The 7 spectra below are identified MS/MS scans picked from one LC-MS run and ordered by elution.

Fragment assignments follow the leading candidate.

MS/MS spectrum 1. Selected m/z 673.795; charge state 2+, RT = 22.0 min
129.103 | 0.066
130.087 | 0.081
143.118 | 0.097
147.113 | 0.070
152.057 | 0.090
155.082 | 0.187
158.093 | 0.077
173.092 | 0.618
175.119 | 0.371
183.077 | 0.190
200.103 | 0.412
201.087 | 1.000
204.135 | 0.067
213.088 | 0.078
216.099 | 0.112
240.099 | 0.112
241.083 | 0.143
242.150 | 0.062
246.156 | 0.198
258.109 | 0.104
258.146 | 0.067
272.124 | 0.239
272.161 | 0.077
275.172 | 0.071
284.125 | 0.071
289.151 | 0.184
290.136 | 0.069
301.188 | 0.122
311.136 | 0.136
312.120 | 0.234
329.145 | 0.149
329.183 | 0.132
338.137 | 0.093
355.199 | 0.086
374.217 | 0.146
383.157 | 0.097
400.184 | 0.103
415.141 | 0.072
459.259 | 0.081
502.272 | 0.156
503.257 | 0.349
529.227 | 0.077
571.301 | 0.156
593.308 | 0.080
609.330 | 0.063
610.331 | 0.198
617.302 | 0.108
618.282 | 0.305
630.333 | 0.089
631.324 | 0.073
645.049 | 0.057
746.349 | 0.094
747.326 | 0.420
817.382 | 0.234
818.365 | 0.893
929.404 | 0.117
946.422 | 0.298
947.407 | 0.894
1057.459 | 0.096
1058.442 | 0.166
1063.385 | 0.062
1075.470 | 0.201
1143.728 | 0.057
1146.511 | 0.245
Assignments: y1 = 175.119 | y2 = 246.156 | y3 = 374.217 | y4 = 503.257 | y5 = 618.282 | y6 = 747.326 | y7 = 818.365 | y8 = 947.407 | y9 = 1075.470 | y10 = 1146.511 | b2 = 201.087 | b3 = 272.124 | b4 = 400.184 | b5 = 529.227 | y1-NH3 = 158.093 | y8-H2O = 929.404 | y9-H2O = 1057.459 | y9-NH3 = 1058.442 | b2-H2O = 183.077 | b4-NH3 = 383.157 | a2 = 173.092 | internal AQ = 200.103 | internal QE-H2O = 240.099 | internal QE = 258.109 | internal EAQ-H2O = 311.136 | internal EAQ = 329.145
Best candidate: AEAQEAEDQ(deam)QAR 0.90 or AEAQEAEDQQ(deam)AR 0.10

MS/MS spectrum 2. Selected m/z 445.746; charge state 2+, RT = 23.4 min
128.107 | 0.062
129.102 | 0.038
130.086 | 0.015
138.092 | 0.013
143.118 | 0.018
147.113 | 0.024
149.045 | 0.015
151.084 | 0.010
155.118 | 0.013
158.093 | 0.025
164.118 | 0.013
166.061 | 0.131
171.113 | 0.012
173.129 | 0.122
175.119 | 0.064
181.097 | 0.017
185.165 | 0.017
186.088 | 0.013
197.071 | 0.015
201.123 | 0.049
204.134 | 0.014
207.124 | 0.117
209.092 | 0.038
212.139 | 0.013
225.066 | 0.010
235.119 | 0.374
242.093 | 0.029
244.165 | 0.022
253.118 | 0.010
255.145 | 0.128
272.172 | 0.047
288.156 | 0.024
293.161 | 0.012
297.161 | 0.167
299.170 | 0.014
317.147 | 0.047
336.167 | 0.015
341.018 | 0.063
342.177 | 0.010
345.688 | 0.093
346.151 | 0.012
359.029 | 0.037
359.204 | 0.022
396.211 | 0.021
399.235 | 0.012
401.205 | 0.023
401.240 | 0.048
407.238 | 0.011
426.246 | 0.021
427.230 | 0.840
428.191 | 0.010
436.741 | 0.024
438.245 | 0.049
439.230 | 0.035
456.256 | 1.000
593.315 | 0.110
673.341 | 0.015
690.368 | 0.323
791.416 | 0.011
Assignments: y1 = 175.119 | y2 = 272.172 | y3 = 359.204 | y4 = 456.256 | y5 = 593.315 | y5^2 = 297.161 | y6 = 690.368 | y6^2 = 345.688 | y7 = 791.416 | y7^2 = 396.211 | b2 = 201.123 | y1-NH3 = 158.093 | y2-NH3 = 255.145 | y3-NH3 = 342.177 | y4-H2O = 438.245 | y4-NH3 = 439.230 | y5-H2O^2 = 288.156 | y6-NH3 = 673.341 | a2 = 173.129 | precursor-H2O^2 = 436.741 | internal PH-CO = 207.124 | internal PH = 235.119 | internal TPH = 336.167
Best candidate: VTPHPSPR 0.99

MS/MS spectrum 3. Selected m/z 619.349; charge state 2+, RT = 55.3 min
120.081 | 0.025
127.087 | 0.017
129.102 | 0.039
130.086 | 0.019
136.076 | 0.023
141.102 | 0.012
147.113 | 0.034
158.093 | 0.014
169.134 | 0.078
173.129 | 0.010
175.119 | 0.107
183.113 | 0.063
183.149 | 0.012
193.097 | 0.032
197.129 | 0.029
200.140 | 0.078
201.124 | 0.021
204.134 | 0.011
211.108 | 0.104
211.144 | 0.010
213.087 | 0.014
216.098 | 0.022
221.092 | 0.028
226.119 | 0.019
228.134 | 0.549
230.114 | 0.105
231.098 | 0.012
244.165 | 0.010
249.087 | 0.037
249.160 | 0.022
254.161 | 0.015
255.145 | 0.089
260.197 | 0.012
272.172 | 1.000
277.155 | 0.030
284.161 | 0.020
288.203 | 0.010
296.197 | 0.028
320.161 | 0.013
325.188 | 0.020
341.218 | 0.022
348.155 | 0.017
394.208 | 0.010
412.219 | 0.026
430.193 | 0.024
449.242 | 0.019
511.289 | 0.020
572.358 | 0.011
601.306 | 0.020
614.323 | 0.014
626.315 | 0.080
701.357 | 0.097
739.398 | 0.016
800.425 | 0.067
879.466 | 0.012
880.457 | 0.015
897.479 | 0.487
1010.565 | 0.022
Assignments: y1 = 175.119 | y2 = 272.172 | y5 = 614.323 | y6 = 701.357 | y7 = 800.425 | y8 = 897.479 | y8^2 = 449.242 | y9 = 1010.565 | b2 = 228.134 | b3 = 341.218 | y1-NH3 = 158.093 | y2-H2O = 254.161 | y2-NH3 = 255.145 | y8-H2O = 879.466 | y8-NH3 = 880.457 | b2-NH3 = 211.108 | a2 = 200.140 | internal PV-CO = 169.134 | internal IP-CO = 183.149 | internal PV = 197.129 | internal IP = 211.144 | internal N(deam)P = 213.087 | internal SQ = 216.098 | internal PVS = 284.161 | internal NIP = 325.188 | internal PVSQ = 412.219 | internal SQVN(deam) = 430.193 | internal PVSQV = 511.289 | internal PVSQVN(deam) = 626.315
Best candidate: LNIPVSQVN(deam)PR 0.95

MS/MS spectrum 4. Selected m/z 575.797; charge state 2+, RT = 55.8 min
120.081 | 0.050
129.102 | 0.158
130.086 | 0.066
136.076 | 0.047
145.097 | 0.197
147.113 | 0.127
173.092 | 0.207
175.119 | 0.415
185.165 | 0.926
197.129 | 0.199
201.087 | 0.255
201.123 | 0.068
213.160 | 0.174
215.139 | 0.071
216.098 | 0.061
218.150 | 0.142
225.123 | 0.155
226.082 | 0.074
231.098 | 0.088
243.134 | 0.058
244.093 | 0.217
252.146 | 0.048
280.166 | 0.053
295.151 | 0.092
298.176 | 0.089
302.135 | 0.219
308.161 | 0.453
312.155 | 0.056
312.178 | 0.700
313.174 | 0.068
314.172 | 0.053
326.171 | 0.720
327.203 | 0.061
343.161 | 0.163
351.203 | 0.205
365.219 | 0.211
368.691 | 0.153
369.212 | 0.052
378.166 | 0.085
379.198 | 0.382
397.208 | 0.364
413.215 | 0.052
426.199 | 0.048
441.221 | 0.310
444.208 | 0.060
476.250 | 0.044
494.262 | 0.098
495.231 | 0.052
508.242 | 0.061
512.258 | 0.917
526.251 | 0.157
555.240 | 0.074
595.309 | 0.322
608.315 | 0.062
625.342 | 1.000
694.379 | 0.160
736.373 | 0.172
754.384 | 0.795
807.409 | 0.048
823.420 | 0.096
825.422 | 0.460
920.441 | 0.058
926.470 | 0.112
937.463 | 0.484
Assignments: y1 = 175.119 | y2 = 312.178 | y3 = 441.221 | y4 = 512.258 | y5 = 625.342 | y5^2 = 313.174 | y6 = 754.384 | y7 = 825.422 | y7^2 = 413.215 | y8 = 926.470 | b2 = 225.123 | b3 = 326.171 | b4 = 397.208 | b5 = 526.251 | y2-NH3 = 295.151 | y4-NH3 = 495.231 | y5-NH3 = 608.315 | y6-H2O = 736.373 | y6-H2O^2 = 368.691 | y7-H2O = 807.409 | b3-H2O = 308.161 | b4-H2O = 379.198 | b5-H2O = 508.242 | a2 = 197.129 | a3 = 298.176 | a4 = 369.212 | internal TA-CO = 145.097 | internal TA = 173.092 | internal AE = 201.087 | internal LT = 215.139 | internal EL = 243.134 | internal TAE = 302.135 | internal AEL = 314.172
Best candidate: (pyro)-QLTAELAEHR 0.99

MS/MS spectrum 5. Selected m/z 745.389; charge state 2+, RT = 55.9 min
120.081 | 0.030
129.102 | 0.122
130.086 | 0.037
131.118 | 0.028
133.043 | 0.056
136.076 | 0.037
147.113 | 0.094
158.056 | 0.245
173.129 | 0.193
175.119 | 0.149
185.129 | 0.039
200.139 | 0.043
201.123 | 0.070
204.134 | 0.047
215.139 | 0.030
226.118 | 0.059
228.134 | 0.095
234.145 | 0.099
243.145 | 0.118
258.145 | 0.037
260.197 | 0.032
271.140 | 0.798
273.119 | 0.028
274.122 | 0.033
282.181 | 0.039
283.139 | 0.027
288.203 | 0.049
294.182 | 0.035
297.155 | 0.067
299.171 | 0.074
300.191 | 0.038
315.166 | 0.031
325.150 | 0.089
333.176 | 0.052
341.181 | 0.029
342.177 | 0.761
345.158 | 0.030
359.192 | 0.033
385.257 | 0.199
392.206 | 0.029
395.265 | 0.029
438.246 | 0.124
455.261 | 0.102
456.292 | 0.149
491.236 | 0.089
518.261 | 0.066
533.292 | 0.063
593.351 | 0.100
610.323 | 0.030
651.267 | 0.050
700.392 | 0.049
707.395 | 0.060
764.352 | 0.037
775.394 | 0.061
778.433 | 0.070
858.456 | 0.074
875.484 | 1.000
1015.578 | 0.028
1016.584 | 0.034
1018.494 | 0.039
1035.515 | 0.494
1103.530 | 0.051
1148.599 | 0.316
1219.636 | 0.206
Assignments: y1 = 175.119 | y2 = 288.203 | y3 = 385.257 | y4 = 456.292 | y5 = 593.351 | y6 = 707.395 | y7 = 778.433 | y8 = 875.484 | y8^2 = 438.246 | y9 = 1035.515 | y9^2 = 518.261 | y10 = 1148.599 | y11 = 1219.636 | y11^2 = 610.323 | b1 = 158.056 | b2 = 271.140 | b3 = 342.177 | b4 = 455.261 | y8-NH3 = 858.456 | y9-NH3 = 1018.494 | b3-NH3 = 325.150 | a2 = 243.145 | internal LA = 185.129 | internal LC(cam) = 274.122 | internal APL = 282.181 | internal PAN = 283.139 | internal ALC(cam) = 345.158 | internal PANHA = 491.236 | Imm-C(cam) = 133.043
Best candidate: (carb)-NLALC(cam)PANHAPLR 0.99

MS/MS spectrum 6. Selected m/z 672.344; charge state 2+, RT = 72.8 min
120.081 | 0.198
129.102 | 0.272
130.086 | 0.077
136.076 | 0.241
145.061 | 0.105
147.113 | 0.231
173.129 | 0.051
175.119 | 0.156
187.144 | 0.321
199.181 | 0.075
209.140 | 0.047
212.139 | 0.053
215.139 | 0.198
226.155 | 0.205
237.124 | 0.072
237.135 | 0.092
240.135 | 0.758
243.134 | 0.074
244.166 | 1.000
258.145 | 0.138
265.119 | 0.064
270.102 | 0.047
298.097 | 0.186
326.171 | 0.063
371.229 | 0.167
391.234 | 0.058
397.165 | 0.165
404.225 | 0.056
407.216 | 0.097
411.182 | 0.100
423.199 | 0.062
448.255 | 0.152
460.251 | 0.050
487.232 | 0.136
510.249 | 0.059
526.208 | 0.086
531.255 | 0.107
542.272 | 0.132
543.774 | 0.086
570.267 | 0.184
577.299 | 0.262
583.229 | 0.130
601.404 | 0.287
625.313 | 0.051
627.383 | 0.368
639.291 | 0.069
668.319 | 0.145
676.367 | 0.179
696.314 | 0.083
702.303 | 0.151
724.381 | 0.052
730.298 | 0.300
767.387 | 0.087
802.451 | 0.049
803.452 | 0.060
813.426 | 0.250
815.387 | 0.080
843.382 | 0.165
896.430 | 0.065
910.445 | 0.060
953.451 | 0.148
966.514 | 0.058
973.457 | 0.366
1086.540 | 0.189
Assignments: y1 = 147.113 | y2 = 244.166 | y3 = 391.234 | y4 = 448.255 | y5 = 577.299 | y6 = 676.367 | y7 = 813.426 | y7^2 = 407.216 | y8 = 973.457 | y8^2 = 487.232 | y9 = 1086.540 | y9^2 = 543.774 | b1 = 145.061 | b2 = 258.145 | b3 = 371.229 | b4 = 531.255 | b5 = 668.319 | b6 = 767.387 | b7 = 896.430 | b8 = 953.451 | y1-H2O = 129.102 | y1-NH3 = 130.086 | y2-H2O = 226.155 | b2-H2O = 240.135 | internal HV-CO = 209.140 | internal HV = 237.135 | internal C(cam)H-CO = 270.102 | internal C(cam)H = 298.097 | internal C(cam)HV = 397.165 | internal IC(cam)H = 411.182 | internal HVEG = 423.199 | internal IC(cam)HV = 510.249 | internal C(cam)HVE = 526.208 | Imm-F = 120.081
Best candidate: (carb)-TIIC(cam)HVEGFPK 0.99

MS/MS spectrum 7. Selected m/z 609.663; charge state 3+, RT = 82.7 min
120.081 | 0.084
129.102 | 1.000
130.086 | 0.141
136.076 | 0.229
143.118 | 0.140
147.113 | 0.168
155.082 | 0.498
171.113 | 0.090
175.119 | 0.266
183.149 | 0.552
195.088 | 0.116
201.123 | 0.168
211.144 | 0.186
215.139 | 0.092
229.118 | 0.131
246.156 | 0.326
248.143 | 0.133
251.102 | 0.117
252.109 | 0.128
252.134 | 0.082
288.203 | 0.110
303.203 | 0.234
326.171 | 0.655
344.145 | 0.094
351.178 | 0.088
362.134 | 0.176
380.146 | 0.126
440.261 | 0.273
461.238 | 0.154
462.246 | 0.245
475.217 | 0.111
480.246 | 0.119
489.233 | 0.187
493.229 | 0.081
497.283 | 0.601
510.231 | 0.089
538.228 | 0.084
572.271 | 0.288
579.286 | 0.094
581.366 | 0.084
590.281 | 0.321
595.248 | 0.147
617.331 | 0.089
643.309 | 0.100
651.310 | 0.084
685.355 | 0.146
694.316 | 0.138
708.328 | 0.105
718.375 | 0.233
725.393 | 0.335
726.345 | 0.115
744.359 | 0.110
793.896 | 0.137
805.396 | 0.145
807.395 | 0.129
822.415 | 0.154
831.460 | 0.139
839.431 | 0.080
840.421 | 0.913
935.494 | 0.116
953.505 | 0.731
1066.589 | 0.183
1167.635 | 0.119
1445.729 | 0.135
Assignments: y1 = 147.113 | y3 = 303.203 | y4 = 440.261 | y5 = 497.283 | y7 = 725.393 | y8 = 840.421 | y9 = 953.505 | y10 = 1066.589 | y11 = 1167.635 | y13 = 1445.729 | y1-H2O = 129.102 | y1-NH3 = 130.086 | y8-H2O = 822.415 | y9-H2O = 935.494 | b2-NH3 = 252.134 | b4-NH3 = 480.246 | b5-NH3 = 643.309 | b6-NH3 = 744.359 | b12-H2O^2 = 685.355 | internal GHG = 252.109 | internal PID = 326.171 | internal LDD = 344.145 | internal GHGV = 351.178 | internal DYT-H2O = 362.134 | internal DYT = 380.146 | internal PIDY = 489.233 | internal IDYT = 493.229 | internal PIDYT = 590.281 | Imm-Y = 136.076
Best candidate: (carb)-KPIDYTILDDIGHGVK 0.99

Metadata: This one is from Homo sapiens. Experimental condition: clinical group: histologically normal; time: fetal; material: brain; extract: basic reversed-phase peptide fractionation; method: basic reversed-phase fractionation, LTQ Orbitrap Elite; fraction: 12. The digest was prepared with trypsin. Fragmentation used: HCD.